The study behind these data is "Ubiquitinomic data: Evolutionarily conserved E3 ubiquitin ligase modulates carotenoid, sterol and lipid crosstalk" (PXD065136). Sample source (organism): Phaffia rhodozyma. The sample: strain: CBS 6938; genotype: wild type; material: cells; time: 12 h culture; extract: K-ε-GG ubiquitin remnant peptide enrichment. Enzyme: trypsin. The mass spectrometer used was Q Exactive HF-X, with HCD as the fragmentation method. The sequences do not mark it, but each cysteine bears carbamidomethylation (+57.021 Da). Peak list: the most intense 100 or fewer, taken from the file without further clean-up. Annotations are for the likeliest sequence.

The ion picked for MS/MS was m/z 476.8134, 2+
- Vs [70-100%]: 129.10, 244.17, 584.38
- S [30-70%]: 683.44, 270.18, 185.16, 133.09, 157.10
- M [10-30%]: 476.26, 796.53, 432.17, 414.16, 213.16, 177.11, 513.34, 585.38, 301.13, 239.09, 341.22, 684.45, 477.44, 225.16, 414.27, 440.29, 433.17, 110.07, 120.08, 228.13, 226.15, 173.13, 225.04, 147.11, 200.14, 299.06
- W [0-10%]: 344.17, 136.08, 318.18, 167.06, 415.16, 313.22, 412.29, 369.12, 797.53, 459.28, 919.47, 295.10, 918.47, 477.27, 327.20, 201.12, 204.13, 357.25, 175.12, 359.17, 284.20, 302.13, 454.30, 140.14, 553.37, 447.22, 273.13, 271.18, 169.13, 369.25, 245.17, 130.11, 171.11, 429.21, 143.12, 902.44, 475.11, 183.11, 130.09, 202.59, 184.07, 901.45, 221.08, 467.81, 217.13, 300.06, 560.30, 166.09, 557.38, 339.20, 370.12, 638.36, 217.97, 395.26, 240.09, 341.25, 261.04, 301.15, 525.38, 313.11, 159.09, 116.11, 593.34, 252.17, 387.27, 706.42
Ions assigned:
| m/z | ion |
|---|---|
| 129.10 | a2 |
| 130.09 | y1-NH3 |
| 130.11 | a2 isotope |
| 143.12 | internal-VA-CO |
| 147.11 | y1 |
| 157.10 | b2 |
| 171.11 | internal-VA |
| 185.16 | internal-VL-CO |
| 213.16 | internal-VL |
| 226.15 | y2-H2O |
| 228.13 | internal-AVG |
| 244.17 | y2 |
| 245.17 | y2 isotope |
| 252.17 | b3-H2O |
| 270.18 | b3 |
| 271.18 | b3 isotope |
| 284.20 | internal-LVA |
| 327.20 | internal-VAVG |
| 341.22 | internal-AVGL |
| 341.25 | a4 |
| 357.25 | y3 |
| 369.25 | b4 |
| 412.29 | a5 |
| 414.27 | y4 |
| 440.29 | b5 |
| 467.81 | parent-H2O²⁺ |
| 513.34 | y5 |
| 584.38 | y6 |
| 585.38 | y6 isotope |
| 683.44 | y7 |
| 684.45 | y7 isotope |
| 796.53 | y8 |
| 797.53 | y8 isotope |
Putative peptide: GVLVAVGLPK, 0.99
PTMs: none | Theoretical neutral mass: 951.6117 Da | Precursor error: +0.6 ppm | Explained intensity: 57% | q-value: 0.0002 | Observed mass: 951.612 Da | Order not fixed by the main ion series: G1-V2